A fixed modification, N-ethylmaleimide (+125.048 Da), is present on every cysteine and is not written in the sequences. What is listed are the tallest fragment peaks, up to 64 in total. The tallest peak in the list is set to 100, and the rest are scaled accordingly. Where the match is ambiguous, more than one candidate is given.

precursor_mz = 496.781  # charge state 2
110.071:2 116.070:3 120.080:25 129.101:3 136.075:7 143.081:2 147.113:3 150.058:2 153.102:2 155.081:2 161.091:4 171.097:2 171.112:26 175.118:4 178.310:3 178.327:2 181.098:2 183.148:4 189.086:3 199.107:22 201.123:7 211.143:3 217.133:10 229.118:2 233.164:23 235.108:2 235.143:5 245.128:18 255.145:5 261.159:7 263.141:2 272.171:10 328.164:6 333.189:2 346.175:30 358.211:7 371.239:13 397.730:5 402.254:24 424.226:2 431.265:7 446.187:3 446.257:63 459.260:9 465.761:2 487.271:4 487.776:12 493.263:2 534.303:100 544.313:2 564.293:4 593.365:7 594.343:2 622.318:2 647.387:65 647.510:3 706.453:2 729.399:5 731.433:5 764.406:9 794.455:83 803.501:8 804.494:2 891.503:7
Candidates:
  TPFIYVPR	0.99
Formula: C49H73N11O11
Intensity explained: 81%
Bond coverage: 7 of 7
Measured neutral mass: 991.547 Da
Annotated peaks:
mz,ion
120.080,Imm-F
136.075,Imm-Y
171.112,a2
175.118,y1
181.098,b2-H2O
199.107,b2
217.133,internal PF-CO
233.164,internal FI-CO
235.143,internal YV-CO
245.128,internal PF
255.145,y2-NH3
261.159,internal FI
263.141,internal YV
272.171,y2
328.164,b3-H2O
346.175,b3
358.211,internal PFI
371.239,y3
397.730,y6^2
431.265,a4
446.257,y7^2
459.260,b4
487.776,precursor-H2O^2
534.303,y4
622.318,b5
647.387,y5
794.455,y6
891.503,y7

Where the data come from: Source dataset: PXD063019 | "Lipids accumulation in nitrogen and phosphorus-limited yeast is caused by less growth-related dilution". Species listed for the study: Yarrowia lipolytica and Rhodotorula toruloides. Digested with trypsin. Fragmentation = HCD.